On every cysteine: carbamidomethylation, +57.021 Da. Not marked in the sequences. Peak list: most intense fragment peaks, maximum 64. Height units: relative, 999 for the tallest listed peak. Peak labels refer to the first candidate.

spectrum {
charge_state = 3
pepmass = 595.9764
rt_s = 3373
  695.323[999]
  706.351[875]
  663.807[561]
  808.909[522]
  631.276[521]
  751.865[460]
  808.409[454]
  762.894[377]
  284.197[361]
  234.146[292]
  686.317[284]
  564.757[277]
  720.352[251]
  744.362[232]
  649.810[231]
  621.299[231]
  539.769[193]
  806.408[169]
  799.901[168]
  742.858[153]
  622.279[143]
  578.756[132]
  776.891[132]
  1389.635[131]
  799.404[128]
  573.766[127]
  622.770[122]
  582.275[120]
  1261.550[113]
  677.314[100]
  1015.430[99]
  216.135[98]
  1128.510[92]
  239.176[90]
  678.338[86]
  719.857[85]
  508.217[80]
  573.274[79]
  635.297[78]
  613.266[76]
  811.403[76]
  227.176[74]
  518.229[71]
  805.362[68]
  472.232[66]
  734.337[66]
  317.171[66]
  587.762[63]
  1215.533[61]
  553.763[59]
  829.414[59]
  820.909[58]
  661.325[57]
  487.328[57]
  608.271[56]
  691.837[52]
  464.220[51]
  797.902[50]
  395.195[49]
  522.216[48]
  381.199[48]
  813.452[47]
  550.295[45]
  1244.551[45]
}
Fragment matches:
234.146	y2 +SK
1389.635	y12
695.323	y12^2+
751.865	y13^2+ +I
808.409	y14^2+ +I
284.197	b3 +GLI
661.325	b6 +IPE(ca)
216.135	y2-18
686.317	y12-18^2+
742.858	y13-18^2+
799.404	y14-18^2+
799.901	y14-17^2+
808.909	y14^2+ M+1
Proposed peptides:
* GLIIPEQGPYYGILSK and a calcium ion in place of two protons (+37.947 Da), position not fixed by the fragments | low, 40%
* something else | low, 60%
Neutral mass: 1784.907 Da

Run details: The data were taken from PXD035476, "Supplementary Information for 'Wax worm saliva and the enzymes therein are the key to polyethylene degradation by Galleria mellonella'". Species: Galleria mellonella. Sample conditions: material: saliva; time: larva; medium: beeswax. Enzyme used for proteolysis: trypsin. What were the spectra measured on? Q Exactive HF.